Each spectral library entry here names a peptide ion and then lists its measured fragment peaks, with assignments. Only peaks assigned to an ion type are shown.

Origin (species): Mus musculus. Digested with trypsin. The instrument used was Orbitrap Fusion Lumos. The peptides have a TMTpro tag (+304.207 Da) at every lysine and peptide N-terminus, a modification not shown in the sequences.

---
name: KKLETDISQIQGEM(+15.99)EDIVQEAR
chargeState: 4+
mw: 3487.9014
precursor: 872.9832
mz_values: [175.119, 216.097, 246.156, 259.074, 277.085, 305.214, 315.130, 375.198, 392.112, 486.231, 503.257, 585.412, 602.325, 715.409, 830.435, 941.468, 959.478, 1042.514, 1106.513, 1171.558, 1228.579, 1235.554, 1282.902, 1292.576, 1356.635, 1402.625, 1403.612, 1411.944, 1420.633, 1469.719, 1512.990, 1628.019, 1713.109, 1741.102, 1810.123, 1828.136, 1928.198, 1938.181, 1956.193, 2069.277, 2197.335]
intensity_values: [1085, 412, 2251, 386, 460, 376, 365, 1069, 518, 438, 2551, 328, 3110, 3850, 2664, 566, 2725, 2247, 837, 839, 5576, 328, 528, 1981, 1710, 517, 729, 1016, 757, 632, 411, 10000, 480, 3276, 2798, 5254, 3091, 4761, 7837, 1737, 1121]
ann: ["y1", "int. SQ", "y2", "int. EM(+15.99)-H2O", "int. EM(+15.99)", "tag ion", "int. QGE", "y3", "int. M(+15.99)ED", "y4-NH3", "y4", "b2^2", "y5", "y6", "y7", "y8-H2O", "y8", "y9-CH4SO", "y9", "y10-CH4SO", "y11-CH4SO", "y10", "b3", "y11", "y12-CH4SO", "y12-H2O", "y12-NH3", "b4", "y12", "y13-CH4SO", "b5", "b6", "a7", "b7", "b8-H2O", "b8", "a9", "b9-H2O", "b9", "b10", "b11"]
How sure: 0.99